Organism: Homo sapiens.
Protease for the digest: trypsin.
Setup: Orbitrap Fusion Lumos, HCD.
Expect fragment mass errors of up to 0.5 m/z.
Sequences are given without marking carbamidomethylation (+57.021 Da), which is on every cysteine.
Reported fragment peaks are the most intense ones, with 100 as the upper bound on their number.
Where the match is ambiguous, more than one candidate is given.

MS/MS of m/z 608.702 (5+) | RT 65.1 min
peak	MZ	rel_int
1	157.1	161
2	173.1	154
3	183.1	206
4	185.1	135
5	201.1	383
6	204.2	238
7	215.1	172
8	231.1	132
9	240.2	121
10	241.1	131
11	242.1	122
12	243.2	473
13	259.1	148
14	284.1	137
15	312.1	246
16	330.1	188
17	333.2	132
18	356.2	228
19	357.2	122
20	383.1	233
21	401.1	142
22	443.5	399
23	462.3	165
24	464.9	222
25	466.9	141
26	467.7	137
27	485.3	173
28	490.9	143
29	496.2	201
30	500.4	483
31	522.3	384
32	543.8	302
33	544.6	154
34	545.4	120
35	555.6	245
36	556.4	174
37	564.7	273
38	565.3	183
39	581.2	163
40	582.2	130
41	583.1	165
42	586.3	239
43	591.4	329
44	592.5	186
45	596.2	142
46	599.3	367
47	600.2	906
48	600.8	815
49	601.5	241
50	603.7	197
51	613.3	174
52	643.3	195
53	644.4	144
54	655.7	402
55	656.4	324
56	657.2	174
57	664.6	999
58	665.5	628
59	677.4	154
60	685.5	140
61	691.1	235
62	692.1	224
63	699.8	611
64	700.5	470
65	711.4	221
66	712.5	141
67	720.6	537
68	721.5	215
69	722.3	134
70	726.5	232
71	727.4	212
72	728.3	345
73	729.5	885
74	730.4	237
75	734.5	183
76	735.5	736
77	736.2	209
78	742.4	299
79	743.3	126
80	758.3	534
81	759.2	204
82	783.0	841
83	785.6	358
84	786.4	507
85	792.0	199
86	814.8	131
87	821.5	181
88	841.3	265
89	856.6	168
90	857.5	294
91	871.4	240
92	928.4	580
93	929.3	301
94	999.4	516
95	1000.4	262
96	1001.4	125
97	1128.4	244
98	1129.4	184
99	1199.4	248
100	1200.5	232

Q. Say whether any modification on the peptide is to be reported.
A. Nope.

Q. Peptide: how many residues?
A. The peptide is 27 residues long.

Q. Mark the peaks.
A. 204.2 [y2], 243.2 [b4 2+], 333.2 [y3], 356.2 [b3], 462.3 [y4], 485.3 [b4], 500.4 [y9 2+], 543.8 [b9 2+], 581.2 [y5-H2O], 599.3 [y5], 600.2 [b10 2+ or y11 2+], 613.3 [b5], 699.8 [b12 2+], 728.3 [y6], 729.5 [y13 2+], 735.5 [b13 2+], 742.4 [b6], 743.3 [b6 iso1], 785.6 [y14 2+], 792.0 [b14 2+], 821.5 [y15 2+], 841.3 [y7], 856.6 [b15 2+], 928.4 [y8], 929.3 [y8 iso1], 999.4 [y9], 1000.4 [y9 iso1], 1128.4 [y10], 1129.4 [y10 iso1], 1199.4 [y11 or b10]

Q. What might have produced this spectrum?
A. KQVEQEKSELQAALEEAEASLEHEEGK (0.99)

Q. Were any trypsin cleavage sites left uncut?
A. Yes, 2: after K1 and K7.

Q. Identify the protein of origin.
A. Myosin-1 (MYH1, P12882), residues 1535 to 1561.

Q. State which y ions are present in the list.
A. y2, y3, y4, y5, y6, y7, y8, y9, y10, y13, y14 and y15.

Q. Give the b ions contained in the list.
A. b3, b4, b5, b6, b9, b12, b13, b14 and b15.